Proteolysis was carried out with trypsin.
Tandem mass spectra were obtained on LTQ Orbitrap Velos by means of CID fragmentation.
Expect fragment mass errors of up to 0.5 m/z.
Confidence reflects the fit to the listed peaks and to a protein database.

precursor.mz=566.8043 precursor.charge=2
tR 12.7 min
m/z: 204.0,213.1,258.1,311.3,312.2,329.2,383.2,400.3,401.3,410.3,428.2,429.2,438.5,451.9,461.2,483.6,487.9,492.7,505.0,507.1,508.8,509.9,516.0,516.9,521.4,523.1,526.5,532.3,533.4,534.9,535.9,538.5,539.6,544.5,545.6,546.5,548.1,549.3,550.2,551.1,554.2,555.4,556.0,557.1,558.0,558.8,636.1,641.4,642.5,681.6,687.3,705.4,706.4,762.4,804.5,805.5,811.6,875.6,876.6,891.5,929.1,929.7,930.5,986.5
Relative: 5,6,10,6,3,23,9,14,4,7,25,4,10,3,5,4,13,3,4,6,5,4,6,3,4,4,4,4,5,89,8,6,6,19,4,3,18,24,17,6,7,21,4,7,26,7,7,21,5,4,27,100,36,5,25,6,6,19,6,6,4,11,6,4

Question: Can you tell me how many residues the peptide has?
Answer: It has 11 residues.

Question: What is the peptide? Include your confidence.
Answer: {"TGVAVPM(+15.99)KEGK": 0.99}

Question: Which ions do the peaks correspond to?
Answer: y6 705.4, y7 804.5, y8 875.6, y8++ 438.5, y9++ 487.9, b3 258.1, b4 329.2, b5 428.2, b10 986.5, y6-H2O 687.3, b4-H2O 311.3, b5-H2O 410.3, a5 400.3, parent-H2O++ 558.0, b5 isotope 429.2, y6 isotope 706.4, y7 isotope 805.5, y8 isotope 876.6